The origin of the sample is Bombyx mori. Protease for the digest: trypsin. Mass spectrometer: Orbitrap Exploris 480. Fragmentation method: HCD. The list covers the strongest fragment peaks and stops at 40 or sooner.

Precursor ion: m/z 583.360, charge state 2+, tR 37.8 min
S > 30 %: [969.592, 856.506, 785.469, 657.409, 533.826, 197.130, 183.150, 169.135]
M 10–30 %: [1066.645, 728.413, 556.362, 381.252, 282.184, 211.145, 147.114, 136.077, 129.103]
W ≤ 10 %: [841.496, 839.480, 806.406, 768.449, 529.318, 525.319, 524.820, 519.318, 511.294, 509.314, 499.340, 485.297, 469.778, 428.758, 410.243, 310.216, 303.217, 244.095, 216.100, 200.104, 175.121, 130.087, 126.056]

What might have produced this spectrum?
VPIAQTGPVRK (0.99)

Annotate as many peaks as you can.
129.10 y1-H2O
130.09 y1-NH3
147.11 y1
169.14 a2
183.15 int PI-CO
197.13 b2
200.10 int AQ
211.15 int PI
282.18 int PIA
303.22 y2
310.22 b3
381.25 b4
410.24 int PIAQ
428.76 y8++
485.30 y9++
499.34 y4
509.31 b5
511.29 int PIAQT
524.82 y10-H2O++
525.32 y10-H2O++ iso1
533.83 y10++
556.36 y5
657.41 y6
768.45 y7-NH3
785.47 y7
839.48 y8-NH3
856.51 y8
969.59 y9
1066.65 y10

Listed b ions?
b2, b3, b4 and b5.

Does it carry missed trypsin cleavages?
1 missed: after R10.

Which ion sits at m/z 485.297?
The peak at m/z 485.297 is the ion y9++, which here means the last 9 residues (IAQTGPVRK), charge 2+.

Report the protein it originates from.
Heat shock protein 20.8 (Hsp20.8A, Q9GN07), residues 161 to 171 (not unique: other genes encoding it, 2).